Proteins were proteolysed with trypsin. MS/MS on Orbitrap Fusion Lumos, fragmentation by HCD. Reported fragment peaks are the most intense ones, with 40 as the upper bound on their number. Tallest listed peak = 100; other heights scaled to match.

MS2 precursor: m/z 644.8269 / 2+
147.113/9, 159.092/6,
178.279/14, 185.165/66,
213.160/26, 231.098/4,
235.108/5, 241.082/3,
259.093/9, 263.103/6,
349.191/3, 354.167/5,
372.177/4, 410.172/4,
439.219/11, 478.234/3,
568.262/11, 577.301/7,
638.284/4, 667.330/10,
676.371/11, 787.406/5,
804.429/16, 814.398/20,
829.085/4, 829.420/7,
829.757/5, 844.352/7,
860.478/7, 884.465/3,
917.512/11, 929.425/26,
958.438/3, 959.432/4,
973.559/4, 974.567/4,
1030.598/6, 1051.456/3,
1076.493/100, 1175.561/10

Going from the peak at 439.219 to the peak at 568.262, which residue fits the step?
The residue mass of glutamate (E) is 129.043, which matches the gap of 129.043.

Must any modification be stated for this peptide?
No.

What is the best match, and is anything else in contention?
LVFDFVEYEK
Assignment confidence: secure, 99%
Other contenders: nothing close

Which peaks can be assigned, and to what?
y1 (147.113), a2 (185.165), b2 (213.160), internal FD-CO (235.108), internal FD (263.103), internal FDF (410.172), y3 (439.219), y4 (568.262), y5 (667.330), y6 (814.398), y7 (929.425), y8 (1076.493), y9 (1175.561)
Probably mixed in: EELLQVVEAMK, 2+, precursor 644.84. Ions: b2 (259.093), y3 (349.191), b3 (372.177), y4 (478.234), y5 (577.301), y6 (676.371), y7 (804.429), y8 (917.512), y9 (1030.598)